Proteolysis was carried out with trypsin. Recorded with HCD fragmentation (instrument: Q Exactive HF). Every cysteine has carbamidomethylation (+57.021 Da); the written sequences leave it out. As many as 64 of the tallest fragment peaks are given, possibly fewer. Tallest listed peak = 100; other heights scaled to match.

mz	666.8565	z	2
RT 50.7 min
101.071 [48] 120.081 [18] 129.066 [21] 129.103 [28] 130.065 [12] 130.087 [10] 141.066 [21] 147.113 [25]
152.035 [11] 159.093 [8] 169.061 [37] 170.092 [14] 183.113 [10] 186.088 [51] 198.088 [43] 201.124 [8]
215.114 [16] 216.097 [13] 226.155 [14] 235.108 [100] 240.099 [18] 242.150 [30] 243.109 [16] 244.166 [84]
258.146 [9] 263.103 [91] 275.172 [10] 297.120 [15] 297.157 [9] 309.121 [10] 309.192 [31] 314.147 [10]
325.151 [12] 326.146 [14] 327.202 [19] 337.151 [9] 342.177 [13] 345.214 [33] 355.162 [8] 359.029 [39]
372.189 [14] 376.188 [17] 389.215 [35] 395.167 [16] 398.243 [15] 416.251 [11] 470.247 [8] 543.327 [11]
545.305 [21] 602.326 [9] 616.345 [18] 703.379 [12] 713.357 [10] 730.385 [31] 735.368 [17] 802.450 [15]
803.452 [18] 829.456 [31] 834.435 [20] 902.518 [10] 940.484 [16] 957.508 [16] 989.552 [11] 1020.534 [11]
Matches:
#1 DFIQVNAGVNQK, probability 0.90
PTMs: none
Elemental formula: C58H93N17O19
Calculated monoisotopic mass: 1331.6834 Da
Explained intensity: 42%
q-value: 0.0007
Annotated peaks: 101.07 imm Q, 120.08 imm F, 129.10 y1-H2O, 130.09 y1-NH3, 147.11 y1, 235.11 a2, 243.11 internal NAG, 258.15 y2-NH3, 263.10 b2, 275.17 y2, 342.18 internal QVN, 372.19 y3-NH3, 376.19 b3, 389.22 y3, 545.31 y5, 616.35 y6, 713.36 y7-NH3, 730.39 y7, 829.46 y8, 940.48 y9-NH3, 957.51 y9